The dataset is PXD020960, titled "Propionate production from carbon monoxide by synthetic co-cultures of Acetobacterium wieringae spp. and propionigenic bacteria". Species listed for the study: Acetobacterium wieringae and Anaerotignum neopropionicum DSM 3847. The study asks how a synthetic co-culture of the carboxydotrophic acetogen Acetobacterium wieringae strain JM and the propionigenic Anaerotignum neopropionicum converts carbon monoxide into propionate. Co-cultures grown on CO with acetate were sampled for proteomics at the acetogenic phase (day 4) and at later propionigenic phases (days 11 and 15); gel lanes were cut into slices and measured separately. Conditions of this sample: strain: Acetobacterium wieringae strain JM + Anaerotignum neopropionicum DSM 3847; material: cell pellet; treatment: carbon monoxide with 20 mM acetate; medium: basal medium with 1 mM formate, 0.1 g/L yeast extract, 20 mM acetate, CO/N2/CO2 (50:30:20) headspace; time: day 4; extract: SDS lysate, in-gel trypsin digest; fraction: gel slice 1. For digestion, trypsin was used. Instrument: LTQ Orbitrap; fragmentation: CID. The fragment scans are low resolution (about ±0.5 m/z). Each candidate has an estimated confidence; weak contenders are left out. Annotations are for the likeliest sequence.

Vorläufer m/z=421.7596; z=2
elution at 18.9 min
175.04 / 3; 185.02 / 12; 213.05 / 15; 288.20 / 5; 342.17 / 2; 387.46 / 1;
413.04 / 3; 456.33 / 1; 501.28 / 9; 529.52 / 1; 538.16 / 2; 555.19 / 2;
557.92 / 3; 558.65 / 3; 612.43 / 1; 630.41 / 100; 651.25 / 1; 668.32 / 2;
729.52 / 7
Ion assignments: y1 = 175.04, y2 = 288.20, y4 = 501.28, y5 = 630.41, y6 = 729.52, b2 = 213.05, b3 = 342.17, b5 = 555.19, b6 = 668.32, b5-NH3 = 538.16, a2 = 185.02
Sequence: IVENVLR
Confidence in the match: almost certain, 99%
Calculated monoisotopic mass: 841.5022 Da; Error: +3.0 ppm; Share of listed intensity explained: 91%; Backbone bonds with an ion: 5 of 6; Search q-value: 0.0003; From protein: 3-deoxy-7-phosphoheptulonate synthase (aroF, A0A1F2PIE3); Position in protein: 58-64; Species: Acetobacterium wieringae; Observed mass: 841.505 Da